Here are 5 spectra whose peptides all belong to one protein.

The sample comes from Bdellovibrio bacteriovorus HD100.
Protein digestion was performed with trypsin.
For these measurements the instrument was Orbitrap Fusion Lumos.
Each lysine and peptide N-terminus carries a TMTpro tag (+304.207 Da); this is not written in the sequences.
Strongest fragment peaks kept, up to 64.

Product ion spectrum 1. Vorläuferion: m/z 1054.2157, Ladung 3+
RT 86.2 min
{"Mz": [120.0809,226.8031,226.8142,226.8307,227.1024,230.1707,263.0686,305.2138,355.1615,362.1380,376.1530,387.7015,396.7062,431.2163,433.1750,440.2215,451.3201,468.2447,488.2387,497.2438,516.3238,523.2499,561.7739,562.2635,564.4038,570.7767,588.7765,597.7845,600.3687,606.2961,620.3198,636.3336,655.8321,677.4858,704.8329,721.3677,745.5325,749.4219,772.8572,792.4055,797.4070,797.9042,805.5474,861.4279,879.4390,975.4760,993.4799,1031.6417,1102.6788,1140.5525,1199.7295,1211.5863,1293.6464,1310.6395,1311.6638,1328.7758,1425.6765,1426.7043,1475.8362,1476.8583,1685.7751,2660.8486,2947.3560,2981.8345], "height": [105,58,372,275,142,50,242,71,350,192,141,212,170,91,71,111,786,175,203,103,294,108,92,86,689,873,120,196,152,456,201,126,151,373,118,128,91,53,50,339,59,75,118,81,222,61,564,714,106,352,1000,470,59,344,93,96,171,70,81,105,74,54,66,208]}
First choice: EADTASNFAVDM(+15.99)IFEPAPEQIIK (prob. 99%)
What each peak is: imm(F) 120.0809 | int EP 227.1024 | int DM(+15.99) 263.0686 | whole tag 305.2138 | int PEQ 355.1615 | int VDM(+15.99) 362.1380 | int DM(+15.99)I 376.1530 | int AVDM(+15.99) 433.1750 | y1 451.3201 | int PEQI 468.2447 | y6^2 516.3238 | int PAPEQ 523.2499 | y2 564.4038 | y8^2 600.3687 | b3 620.3198 | int PAPEQI 636.3336 | y3 677.4858 | b4 721.3677 | b5 792.4055 | y4 805.5474 | b6-H2O 861.4279 | b6 879.4390 | b7-H2O 975.4760 | b7 993.4799 | y6 1031.6417 | y7 1102.6788 | b8 1140.5525 | y8 1199.7295 | b9 1211.5863 | y9 1328.7758 | b11 1425.6765 | y10 1475.8362

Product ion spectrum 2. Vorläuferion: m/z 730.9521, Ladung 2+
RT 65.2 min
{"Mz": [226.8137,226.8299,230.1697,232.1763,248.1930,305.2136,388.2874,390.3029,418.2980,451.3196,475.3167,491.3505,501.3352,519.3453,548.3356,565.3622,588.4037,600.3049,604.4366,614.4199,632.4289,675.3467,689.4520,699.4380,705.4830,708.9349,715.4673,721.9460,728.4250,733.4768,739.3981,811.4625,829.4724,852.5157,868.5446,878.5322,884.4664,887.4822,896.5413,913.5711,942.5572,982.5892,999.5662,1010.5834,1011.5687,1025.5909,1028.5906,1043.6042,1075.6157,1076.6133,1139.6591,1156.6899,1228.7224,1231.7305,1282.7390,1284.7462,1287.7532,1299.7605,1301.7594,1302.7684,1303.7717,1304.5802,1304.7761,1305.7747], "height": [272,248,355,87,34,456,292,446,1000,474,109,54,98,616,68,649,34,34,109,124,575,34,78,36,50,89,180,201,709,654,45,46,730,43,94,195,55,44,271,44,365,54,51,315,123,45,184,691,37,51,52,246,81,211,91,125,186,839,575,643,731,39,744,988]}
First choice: LTLTYNK (prob. 99%)
What each peak is: whole tag 305.2136 | a1 390.3029 | b1 418.2980 | y1 451.3196 | a2 491.3505 | b2-H2O 501.3352 | b2 519.3453 | y2-NH3 548.3356 | y2 565.3622 | a3 604.4366 | b3-H2O 614.4199 | b3 632.4289 | a4 705.4830 | b4-H2O 715.4673 | p-H2O^2 721.9460 | y3 728.4250 | b4 733.4768 | y4-H2O 811.4625 | y4 829.4724 | a5 868.5446 | b5-H2O 878.5322 | b5 896.5413 | y5 942.5572 | a6 982.5892 | b6 1010.5834 | y6-H2O 1025.5909 | y6 1043.6042

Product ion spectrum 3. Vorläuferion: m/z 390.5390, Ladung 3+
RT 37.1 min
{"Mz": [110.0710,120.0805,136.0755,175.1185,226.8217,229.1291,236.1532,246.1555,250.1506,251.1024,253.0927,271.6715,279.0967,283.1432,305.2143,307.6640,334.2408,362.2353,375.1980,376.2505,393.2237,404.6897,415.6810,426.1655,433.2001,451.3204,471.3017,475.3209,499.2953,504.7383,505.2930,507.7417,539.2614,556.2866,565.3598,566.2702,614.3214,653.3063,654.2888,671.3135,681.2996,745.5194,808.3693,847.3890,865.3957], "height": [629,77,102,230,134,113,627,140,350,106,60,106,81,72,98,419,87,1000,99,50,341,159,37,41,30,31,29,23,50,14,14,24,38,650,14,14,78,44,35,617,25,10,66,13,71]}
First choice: GHDYFAR (prob. 99%)
What each peak is: imm(H) 110.0710 | imm(F) 120.0805 | imm(Y) 136.0755 | y1 175.1185 | y2-NH3 229.1291 | y2 246.1555 | b2^2 250.1506 | int DY-CO 251.1024 | int HD 253.0927 | int DY 279.0967 | whole tag 305.2143 | b3^2 307.6640 | a1 334.2408 | b1 362.2353 | y3 393.2237 | y6^2 404.6897 | int DYF 426.1655 | a2 471.3017 | b2 499.2953 | y4-NH3 539.2614 | y4 556.2866 | b3 614.3214 | y5-H2O 653.3063 | y5-NH3 654.2888 | y5 671.3135 | y6 808.3693

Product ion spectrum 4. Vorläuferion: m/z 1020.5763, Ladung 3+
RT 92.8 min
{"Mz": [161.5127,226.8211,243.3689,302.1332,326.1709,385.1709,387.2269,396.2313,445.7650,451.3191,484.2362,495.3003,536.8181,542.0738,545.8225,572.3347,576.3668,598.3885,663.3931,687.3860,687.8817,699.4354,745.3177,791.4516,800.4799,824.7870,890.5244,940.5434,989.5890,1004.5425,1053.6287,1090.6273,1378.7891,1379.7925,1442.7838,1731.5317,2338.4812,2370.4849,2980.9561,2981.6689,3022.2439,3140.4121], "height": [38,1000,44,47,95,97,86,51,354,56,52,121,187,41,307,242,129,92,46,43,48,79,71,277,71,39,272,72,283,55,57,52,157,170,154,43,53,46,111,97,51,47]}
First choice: SAISQVVTAETLLPIDLGM(+15.99)TTFK (prob. 99%)
What each peak is: int TAE 302.1332 | int PID 326.1709 | y1 451.3191 | b3 576.3668 | y2 598.3885 | b4 663.3931 | y3 699.4354 | b5 791.4516 | y4 800.4799 | b6 890.5244 | y6-CH4SO 940.5434 | b7 989.5890 | y6 1004.5425 | y7-CH4SO 1053.6287 | b8 1090.6273 | y10-CH4SO 1378.7891 | y10-CH4SO iso1 1379.7925 | y10 1442.7838

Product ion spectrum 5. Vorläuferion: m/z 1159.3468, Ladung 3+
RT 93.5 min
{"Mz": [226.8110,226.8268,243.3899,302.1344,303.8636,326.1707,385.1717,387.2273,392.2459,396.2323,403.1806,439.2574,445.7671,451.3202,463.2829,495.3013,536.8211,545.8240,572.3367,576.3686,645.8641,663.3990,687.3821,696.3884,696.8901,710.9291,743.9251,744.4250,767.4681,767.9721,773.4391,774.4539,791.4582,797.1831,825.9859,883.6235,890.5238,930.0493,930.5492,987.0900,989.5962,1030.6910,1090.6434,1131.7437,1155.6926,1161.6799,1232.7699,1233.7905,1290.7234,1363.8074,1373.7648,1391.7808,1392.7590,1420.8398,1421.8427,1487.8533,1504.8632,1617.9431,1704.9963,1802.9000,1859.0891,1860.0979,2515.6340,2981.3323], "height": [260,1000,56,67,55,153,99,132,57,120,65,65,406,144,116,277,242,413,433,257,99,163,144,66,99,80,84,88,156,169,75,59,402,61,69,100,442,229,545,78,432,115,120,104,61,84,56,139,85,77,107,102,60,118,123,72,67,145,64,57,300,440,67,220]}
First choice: SAISQVVTAETLLPIDLGMTTFKK (prob. 99%)
What each peak is: int TAE 302.1344 | int PID 326.1707 | b1 392.2459 | int TAET 403.1806 | int LPID 439.2574 | y1 451.3202 | b2 463.2829 | b3 576.3686 | b4 663.3990 | y7^2 710.9291 | y8^2 767.4681 | y8^2 iso1 767.9721 | b5-H2O 773.4391 | b5 791.4582 | y2 883.6235 | b6 890.5238 | y11^2 930.0493 | b7 989.5962 | y3 1030.6910 | b8 1090.6434 | y4 1131.7437 | b9 1161.6799 | b10 1290.7234 | b11-H2O 1373.7648 | b11 1391.7808 | y7 1420.8398 | y7 iso1 1421.8427 | b12 1504.8632 | b13 1617.9431 | y11 1859.0891 | y11 iso1 1860.0979

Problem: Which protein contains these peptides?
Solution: ATP synthase gamma chain (atpG, Q6MGM6).

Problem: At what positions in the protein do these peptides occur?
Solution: GHDYFAR (122-128), SAISQVVTAETLLPIDLGMTTFK (177-199), SAISQVVTAETLLPIDLGMTTFKK (177-200), EADTASNFAVDMIFEPAPEQIIK (201-223), LTLTYNK (267-273).

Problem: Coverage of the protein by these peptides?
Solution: A total of 61 of 295 residues (21%).